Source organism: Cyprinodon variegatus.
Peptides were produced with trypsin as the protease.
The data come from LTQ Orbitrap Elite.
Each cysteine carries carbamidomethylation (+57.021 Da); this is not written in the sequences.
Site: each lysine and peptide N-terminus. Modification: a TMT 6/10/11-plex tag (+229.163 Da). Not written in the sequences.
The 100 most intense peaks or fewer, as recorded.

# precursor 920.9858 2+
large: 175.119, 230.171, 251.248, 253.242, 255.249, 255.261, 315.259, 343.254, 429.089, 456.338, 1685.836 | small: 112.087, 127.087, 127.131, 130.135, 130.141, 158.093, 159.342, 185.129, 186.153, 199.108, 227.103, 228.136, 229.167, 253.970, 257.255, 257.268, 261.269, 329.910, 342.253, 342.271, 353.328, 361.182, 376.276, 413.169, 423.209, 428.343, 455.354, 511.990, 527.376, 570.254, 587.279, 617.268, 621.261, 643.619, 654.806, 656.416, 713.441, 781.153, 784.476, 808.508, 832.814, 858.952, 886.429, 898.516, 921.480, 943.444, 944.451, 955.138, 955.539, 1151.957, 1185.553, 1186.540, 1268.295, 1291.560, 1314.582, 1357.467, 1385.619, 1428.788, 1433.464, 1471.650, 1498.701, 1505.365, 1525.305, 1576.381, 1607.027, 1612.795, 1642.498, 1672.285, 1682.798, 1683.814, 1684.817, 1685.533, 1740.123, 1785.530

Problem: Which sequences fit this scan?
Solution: IIAEGANGPTTPEADR
Match probability: 0.99

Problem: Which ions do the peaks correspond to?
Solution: 230.171 is intact tag; 315.259 is a1; 175.119 is y1; 343.254 is b1; 456.338 is b2; 1385.619 is y14; 1498.701 is y15; 587.279 is y5; 127.131 is reporter ion; 943.444 is y9; 1185.553 is y12; 361.182 is y3; 570.254 is y5-NH3; 713.441 is b5; 130.141 is reporter ion; 527.376 is b3; 656.416 is b4; 955.539 is b8; 784.476 is b6; 130.135 is reporter ion; 1314.582 is y13; 898.516 is b7; 112.087 is imm(R-NH3); 158.093 is y1-NH3; 886.429 is y8; 428.343 is a2; 413.169 is internal PEAD; 944.451 is y9 isotope

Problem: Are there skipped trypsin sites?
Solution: There are none.

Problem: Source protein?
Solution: Glutamate dehydrogenase 1, mitochondrial (A0A3Q2CE89), residues 381 to 396 (shared; other genes: 2).